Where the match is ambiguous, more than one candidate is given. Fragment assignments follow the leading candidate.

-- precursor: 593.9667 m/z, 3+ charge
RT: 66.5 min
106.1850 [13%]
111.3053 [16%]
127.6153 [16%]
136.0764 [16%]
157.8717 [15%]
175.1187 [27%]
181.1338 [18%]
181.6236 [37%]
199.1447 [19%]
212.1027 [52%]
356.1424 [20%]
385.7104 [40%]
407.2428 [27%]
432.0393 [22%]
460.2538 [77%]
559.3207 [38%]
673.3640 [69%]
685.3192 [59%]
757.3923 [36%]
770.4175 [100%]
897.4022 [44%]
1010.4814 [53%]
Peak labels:
y1+ +R: 175.1187
y4+ +GVE: 460.2538
y5+ +V: 559.3207
y6+ +N: 673.3640
y7+ +P: 770.4175
y7++: 385.7104
b2+ +VV: 199.1447
b4+ +AH: 407.2428
b6+ +MM(ox): 685.3192
b8+ +PD: 897.4022
b9+ +L: 1010.4814
b2-H2O+: 181.1338
int(PN): 212.1027
Top candidate: VVAHMM(ox)PDLPNVGVER
Estimated confidence: medium, 65%
Runners-up: VVAHM(ox)MPDLPNVGVER (very low, 35%)
The doubt is over which residue is modified.

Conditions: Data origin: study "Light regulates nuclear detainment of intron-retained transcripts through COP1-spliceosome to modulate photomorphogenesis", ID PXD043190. Sample source (organism): Arabidopsis thaliana. Recorded for this sample: genotype: DCS3 overexpression (HA tag); treatment: immunoprecipitation bait DCS3 (HA tag). Digested with trypsin. MS/MS on Orbitrap Fusion, fragmentation by HCD.